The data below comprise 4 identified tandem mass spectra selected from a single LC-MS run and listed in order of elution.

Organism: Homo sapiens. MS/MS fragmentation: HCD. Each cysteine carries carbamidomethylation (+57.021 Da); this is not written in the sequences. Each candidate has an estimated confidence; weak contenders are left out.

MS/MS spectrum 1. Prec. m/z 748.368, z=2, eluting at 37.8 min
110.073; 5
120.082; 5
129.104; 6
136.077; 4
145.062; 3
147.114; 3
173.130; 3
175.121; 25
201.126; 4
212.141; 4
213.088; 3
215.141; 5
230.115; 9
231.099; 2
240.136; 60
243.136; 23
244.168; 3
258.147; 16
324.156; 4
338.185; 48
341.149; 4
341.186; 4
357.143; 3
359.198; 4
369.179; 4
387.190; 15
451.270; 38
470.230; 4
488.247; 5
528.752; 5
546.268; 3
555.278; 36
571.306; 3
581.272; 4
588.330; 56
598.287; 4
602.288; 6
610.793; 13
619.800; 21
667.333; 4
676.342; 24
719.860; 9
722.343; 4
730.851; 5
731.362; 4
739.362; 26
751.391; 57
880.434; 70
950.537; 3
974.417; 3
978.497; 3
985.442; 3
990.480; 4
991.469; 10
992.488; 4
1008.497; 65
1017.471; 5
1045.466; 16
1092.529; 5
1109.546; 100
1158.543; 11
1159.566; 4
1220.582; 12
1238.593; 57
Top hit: GSLETQEYHLYR
ID confidence: very high, 99%
Ions assigned: y1 (175.121); y2 (338.185); y3 (451.270); y4 (588.330); y5 (751.391); y6 (880.434); y7 (1008.497); y8 (1109.546); y8(2+) (555.278); y9 (1238.593); y9(2+) (619.800); y10(2+) (676.342); y11(2+) (719.860); b2 (145.062); b3 (258.147); b4 (387.190); b9 (1045.466); b10 (1158.543); y4-NH3 (571.306); y7-H2O (990.480); y7-NH3 (991.469); y8-NH3 (1092.529); y8-H2O(2+) (546.268); y9-H2O (1220.582); y9-H2O(2+) (610.793); y10-H2O(2+) (667.333); b3-H2O (240.136); b4-H2O (369.179); b5-H2O (470.230); b6-H2O (598.287); a4 (359.198); a9 (1017.471); prec-H2O(2+) (739.362); int SL-CO (173.130); int SL (201.126); int ET-H2O (213.088); int LE-CO (215.141); int TQ (230.115); int ET (231.099); int LE (243.136); imm H (110.073); imm Y (136.077)

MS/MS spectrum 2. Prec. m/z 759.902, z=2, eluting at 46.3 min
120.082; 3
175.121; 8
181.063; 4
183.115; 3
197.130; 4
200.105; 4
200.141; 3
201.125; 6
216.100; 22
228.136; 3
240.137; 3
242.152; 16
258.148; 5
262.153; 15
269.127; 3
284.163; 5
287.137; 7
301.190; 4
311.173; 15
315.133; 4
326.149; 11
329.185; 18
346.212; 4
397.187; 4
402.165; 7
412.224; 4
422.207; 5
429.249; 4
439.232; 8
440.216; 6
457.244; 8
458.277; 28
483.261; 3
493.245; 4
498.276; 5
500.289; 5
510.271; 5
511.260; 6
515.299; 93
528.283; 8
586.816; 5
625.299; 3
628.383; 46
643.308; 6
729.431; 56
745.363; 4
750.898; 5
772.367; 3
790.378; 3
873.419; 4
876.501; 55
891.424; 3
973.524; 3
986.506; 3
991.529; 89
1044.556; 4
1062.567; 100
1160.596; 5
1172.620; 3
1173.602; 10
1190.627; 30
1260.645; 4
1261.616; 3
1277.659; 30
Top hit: AGLSQAN(deam)FTLGPVSR
ID confidence: very high, 99%
Ions assigned: y1 (175.121); y2 (262.153); y4 (458.277); y5 (515.299); y6 (628.383); y7 (729.431); y8 (876.501); y9 (991.529); y10 (1062.567); y11 (1190.627); y12 (1277.659); b3 (242.152); b4 (329.185); b5 (457.244); b6 (528.283); b7 (643.308); b8 (790.378); b9 (891.424); y5-NH3 (498.276); y9-H2O (973.524); y10-H2O (1044.556); y11-H2O (1172.620); y11-NH3 (1173.602); y11-H2O(2+) (586.816); b4-H2O (311.173); b5-H2O (439.232); b5-NH3 (440.216); b6-H2O (510.271); b6-NH3 (511.260); b7-H2O (625.299); b8-H2O (772.367); b9-H2O (873.419); b10-H2O (986.506); a4 (301.190); a5 (429.249); a6 (500.289); prec-H2O(2+) (750.898); int LS-H2O (183.115); int PV (197.130); int QA (200.105); int LS (201.125); int SQ (216.100); int GLS-H2O (240.137); int GLS (258.148); int SQA-H2O (269.127); int PVS (284.163); int SQA (287.137); int QAN(deam) (315.133); int SQAN(deam) (402.165); imm F (120.082)

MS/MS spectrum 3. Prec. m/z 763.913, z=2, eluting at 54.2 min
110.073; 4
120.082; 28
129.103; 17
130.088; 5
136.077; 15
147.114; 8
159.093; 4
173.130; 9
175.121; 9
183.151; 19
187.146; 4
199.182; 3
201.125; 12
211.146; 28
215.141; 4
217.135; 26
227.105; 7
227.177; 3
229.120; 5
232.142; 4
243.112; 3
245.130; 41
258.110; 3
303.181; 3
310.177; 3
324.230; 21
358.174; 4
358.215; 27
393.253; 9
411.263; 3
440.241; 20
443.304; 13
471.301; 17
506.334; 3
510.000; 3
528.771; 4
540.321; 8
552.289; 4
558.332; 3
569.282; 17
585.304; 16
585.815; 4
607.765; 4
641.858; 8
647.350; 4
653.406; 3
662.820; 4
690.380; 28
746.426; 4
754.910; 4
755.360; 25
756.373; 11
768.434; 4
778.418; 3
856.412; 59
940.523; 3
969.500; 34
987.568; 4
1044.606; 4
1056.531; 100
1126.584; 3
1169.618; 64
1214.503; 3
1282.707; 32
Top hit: FPILSITWEHAGR
ID confidence: very high, 99%
Ions assigned: y1 (175.121); y2 (232.142); y3 (303.181); y4 (440.241); y5 (569.282); y6 (755.360); y7 (856.412); y8 (969.500); y9 (1056.531); y9(2+) (528.771); y10 (1169.618); y10(2+) (585.304); y11 (1282.707); y11(2+) (641.858); y12(2+) (690.380); b2 (245.130); b3 (358.215); b4 (471.301); b5 (558.332); b5-H2O (540.321); b6-H2O (653.406); a2 (217.135); a4 (443.304); prec-H2O(2+) (754.910); int LS-CO (173.130); int PI-CO (183.151); int IT-CO (187.146); int IL-CO (199.182); int LS (201.125); int PI (211.146); int IT (215.141); int IL (227.177); int PIL (324.230); int PILS (411.263); imm H (110.073); imm F (120.082); imm W (159.093)

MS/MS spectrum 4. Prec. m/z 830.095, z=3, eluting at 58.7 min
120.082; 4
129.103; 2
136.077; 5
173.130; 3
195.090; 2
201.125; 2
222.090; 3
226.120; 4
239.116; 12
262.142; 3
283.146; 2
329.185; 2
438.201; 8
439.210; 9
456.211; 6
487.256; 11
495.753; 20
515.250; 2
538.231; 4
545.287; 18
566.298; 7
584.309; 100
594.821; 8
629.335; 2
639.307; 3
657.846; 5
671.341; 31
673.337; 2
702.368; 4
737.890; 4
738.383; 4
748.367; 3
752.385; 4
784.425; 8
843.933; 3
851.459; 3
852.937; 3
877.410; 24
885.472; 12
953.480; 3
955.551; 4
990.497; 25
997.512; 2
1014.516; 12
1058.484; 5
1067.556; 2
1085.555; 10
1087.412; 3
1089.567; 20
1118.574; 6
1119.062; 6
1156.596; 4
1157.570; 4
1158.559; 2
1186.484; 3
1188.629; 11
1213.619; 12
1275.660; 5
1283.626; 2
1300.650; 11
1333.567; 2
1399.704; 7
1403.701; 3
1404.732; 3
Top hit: THPSDPLELVVSGAAETLSPPQN(deam)K
ID confidence: high, 95%
Ions assigned: y2 (262.142); y4 (487.256); y5 (584.309); y6 (671.341); y7 (784.425); y8 (885.472); y9 (1014.516); y10 (1085.555); y11 (1156.596); y12 (1213.619); y13 (1300.650); y14 (1399.704); b2 (239.116); b5 (538.231); b7 (748.367); b8 (877.410); b8(2+) (439.210); b9 (990.497); b9(2+) (495.753); b10 (1089.567); b10(2+) (545.287); b11 (1188.629); b11(2+) (594.821); b12 (1275.660); b14(2+) (702.368); b15(2+) (737.890); b17(2+) (852.937); y1-H2O (129.103); y10-H2O (1067.556); y13-NH3 (1283.626); b12-H2O(2+) (629.335); b13-H2O(2+) (657.846); b17-H2O(2+) (843.933); int LS-CO (173.130); int LS (201.125); int PQ (226.120); int PPQN(deam) (438.201); int PSDPLE (639.307)